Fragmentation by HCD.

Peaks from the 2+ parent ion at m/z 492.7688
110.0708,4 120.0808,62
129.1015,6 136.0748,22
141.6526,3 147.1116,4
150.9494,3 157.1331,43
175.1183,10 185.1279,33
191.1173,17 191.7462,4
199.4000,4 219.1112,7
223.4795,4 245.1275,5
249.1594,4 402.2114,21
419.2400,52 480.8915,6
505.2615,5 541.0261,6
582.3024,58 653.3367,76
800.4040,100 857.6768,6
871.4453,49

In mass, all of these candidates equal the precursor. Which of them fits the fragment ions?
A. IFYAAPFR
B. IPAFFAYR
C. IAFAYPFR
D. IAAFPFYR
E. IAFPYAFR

The answer is C. b and y ions with a match: 3 for A, 2 for B, 7 for C, 5 for D and 5 for E.

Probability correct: 0.99
Marked peaks: 800.4040 = y6; 653.3367 = y5; 120.0808 = imm. F; 582.3024 = y4; 419.2400 = y3; 871.4453 = y7; 157.1331 = a2; 185.1279 = b2; 136.0748 = imm. Y; 402.2114 = y3-NH3; 191.1173 = int. AF-CO; 175.1183 = y1; 219.1112 = int. AF; 245.1275 = int. PF